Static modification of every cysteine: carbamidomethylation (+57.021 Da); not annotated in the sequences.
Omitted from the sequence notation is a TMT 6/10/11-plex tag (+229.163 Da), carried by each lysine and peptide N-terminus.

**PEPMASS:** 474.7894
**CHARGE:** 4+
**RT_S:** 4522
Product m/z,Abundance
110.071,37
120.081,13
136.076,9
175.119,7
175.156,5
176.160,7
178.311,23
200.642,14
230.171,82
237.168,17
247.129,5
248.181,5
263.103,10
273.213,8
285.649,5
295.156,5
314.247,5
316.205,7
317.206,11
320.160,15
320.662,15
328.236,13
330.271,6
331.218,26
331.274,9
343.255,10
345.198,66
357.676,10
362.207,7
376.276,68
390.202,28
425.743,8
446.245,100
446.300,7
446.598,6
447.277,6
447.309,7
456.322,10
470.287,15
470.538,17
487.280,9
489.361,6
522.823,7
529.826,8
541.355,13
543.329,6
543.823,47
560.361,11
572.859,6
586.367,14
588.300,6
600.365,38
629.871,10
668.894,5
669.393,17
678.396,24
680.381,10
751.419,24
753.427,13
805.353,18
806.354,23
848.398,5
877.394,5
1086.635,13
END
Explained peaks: nothing assigned
Top hit: unassigned
Observed mass: 1895.128 Da

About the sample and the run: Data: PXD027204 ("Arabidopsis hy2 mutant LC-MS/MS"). Sample origin: Arabidopsis thaliana. The sample: strain: Col-4; material: seedlings; genotype: wild type; medium: half-strength Murashige and Skoog, 1% sucrose, agar; fraction: 5. Proteolysis: trypsin. The instrument in this experiment was Orbitrap Fusion Lumos; ions were fragmented by HCD.